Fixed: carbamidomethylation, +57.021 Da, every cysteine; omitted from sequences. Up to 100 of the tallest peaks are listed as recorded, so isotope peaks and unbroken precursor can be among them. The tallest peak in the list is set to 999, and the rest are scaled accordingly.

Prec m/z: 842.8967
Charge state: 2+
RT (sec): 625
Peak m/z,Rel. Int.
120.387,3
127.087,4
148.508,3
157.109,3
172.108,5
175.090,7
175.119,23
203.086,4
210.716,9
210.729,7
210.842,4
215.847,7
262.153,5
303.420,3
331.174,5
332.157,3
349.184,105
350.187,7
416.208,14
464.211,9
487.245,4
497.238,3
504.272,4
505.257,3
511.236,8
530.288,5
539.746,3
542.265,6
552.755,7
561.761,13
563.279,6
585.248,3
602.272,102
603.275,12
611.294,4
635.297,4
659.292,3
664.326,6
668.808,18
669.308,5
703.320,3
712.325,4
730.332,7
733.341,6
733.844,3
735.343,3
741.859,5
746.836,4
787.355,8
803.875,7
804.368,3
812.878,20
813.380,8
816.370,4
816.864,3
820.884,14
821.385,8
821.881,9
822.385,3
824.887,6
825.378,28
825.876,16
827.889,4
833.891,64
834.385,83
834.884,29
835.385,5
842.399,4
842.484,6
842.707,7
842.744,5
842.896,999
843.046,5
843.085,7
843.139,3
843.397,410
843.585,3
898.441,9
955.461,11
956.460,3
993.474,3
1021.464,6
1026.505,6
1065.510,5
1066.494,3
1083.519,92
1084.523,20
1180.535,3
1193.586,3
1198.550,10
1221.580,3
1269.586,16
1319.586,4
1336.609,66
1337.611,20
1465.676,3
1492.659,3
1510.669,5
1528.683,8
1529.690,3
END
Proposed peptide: AMGRADGAGPHTVDSSR [0.99]
Elemental formula: C66H109N25O25S; Mass error: +2.5 ppm; Intensity explained: 74%; Bond coverage: 13 of 16; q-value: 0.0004; From protein: Heme-binding protein (NITINOP_2709, A0A0S4KT87); Protein's organism: Candidatus Nitrospira; Observed mass: 1683.779 Da
Ion assignments: 175.119 (y1) | 262.153 (y2) | 349.184 (y3) | 464.211 (y4) | 563.279 (y5) | 664.326 (y6) | 898.441 (y8) | 955.461 (y9) | 1026.505 (y10) | 1083.519 (y11) | 542.265 (y11²⁺) | 1198.550 (y12) | 1269.586 (y13) | 635.297 (y13²⁺) | 741.859 (y15²⁺) | 203.086 (b2) | 416.208 (b4) | 487.245 (b5) | 602.272 (b6) | 659.292 (b7) | 730.332 (b8) | 787.355 (b9) | 1021.464 (b11) | 511.236 (b11²⁺) | 561.761 (b12²⁺) | 1221.580 (b13) | 611.294 (b13²⁺) | 1336.609 (b14) | 668.808 (b14²⁺) | 712.325 (b15²⁺) | 1510.669 (b16) | 157.109 (y1-H2O) | 331.174 (y3-H2O) | 332.157 (y3-NH3) | 1065.510 (y11-H2O) | 1066.494 (y11-NH3) | 1180.535 (y12-H2O) | 1465.676 (y15-NH3) | 733.341 (y15-NH3²⁺) | 585.248 (b6-NH3) | 552.755 (b12-H2O²⁺) | 1319.586 (b14-NH3) | 703.320 (b15-H2O²⁺) | 1492.659 (b16-H2O) | 746.836 (b16-H2O²⁺) | 175.090 (a2) | 993.474 (a11) | 1193.586 (a13) | 833.891 (precursor-H2O²⁺) | 834.385 (precursor-NH3²⁺) | 842.896 (precursor²⁺) | 350.187 (y3 iso1) | 603.275 (b6 iso1) | 669.308 (b14²⁺ iso1) | 733.844 (y15-NH3²⁺ iso1) | 834.884 (precursor-NH3²⁺ iso1) | 835.385 (precursor-NH3²⁺ iso2) | 956.460 (y9 iso1) | 1084.523 (y11 iso1) | 1337.611 (b14 iso1)

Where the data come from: The sample was sourced from Candidatus Nitrospira inopinata. Proteins were proteolysed with trypsin. MS instrument: Q Exactive HF | fragmentation: HCD.